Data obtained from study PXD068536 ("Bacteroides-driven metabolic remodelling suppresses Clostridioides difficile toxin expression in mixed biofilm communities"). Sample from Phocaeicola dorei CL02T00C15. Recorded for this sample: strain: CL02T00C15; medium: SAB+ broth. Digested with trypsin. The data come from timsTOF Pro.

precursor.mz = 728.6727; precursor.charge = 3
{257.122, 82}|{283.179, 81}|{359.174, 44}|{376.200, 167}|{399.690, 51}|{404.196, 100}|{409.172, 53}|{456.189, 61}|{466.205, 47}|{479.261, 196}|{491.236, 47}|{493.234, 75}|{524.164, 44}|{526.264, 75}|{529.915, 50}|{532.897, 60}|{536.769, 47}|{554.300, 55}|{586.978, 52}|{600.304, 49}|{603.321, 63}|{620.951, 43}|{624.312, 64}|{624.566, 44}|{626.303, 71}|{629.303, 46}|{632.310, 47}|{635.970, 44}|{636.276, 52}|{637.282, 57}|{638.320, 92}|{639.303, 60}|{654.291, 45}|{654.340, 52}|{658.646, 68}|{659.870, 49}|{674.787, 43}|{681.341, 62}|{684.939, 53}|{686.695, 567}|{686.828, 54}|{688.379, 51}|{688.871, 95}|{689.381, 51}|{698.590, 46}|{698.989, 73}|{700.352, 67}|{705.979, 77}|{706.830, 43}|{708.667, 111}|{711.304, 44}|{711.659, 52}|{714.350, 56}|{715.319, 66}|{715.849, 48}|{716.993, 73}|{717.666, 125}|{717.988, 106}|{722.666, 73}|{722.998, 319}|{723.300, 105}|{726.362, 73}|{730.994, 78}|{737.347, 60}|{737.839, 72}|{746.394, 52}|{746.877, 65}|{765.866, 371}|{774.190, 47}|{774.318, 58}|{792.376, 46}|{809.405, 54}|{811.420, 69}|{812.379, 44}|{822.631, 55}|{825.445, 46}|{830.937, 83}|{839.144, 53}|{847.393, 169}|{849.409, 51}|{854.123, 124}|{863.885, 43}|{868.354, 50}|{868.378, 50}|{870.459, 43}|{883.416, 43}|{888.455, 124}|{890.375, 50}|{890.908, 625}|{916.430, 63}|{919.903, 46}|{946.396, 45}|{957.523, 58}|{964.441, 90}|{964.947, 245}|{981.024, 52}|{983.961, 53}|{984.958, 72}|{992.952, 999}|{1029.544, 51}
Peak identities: 992.952 y18 2+, 890.908 y16 2+, 765.866 y14 2+, 722.998 precursor-NH3 3+, 479.261 y8 2+, 847.393 y15 2+, 376.200 a4, 404.196 b4, 964.441 y17 2+, 257.122 b3, 722.666 precursor-H2O 3+, 737.347 y13 2+, 957.523 y8, 686.828 y12 2+, 409.172 int. SYGT, 983.961 y18-H2O 2+, 636.276 b6-H2O, 600.304 y5-NH3, 536.769 y9 2+, 629.303 y11 2+, 654.291 b6, 711.304 b7
Candidate peptides:
  AQGFSYGTDNADPDKLNSQR | very high, 99%
Modified residues: none
Elemental formula: C91H138N28O35
Calculated mass: 2182.9879 Da
Precursor mass error: +3.8 ppm
Intensity explained: 40%
Bond coverage: 10 of 19
Organism: Phocaeicola dorei
Observed mass: 2182.996 Da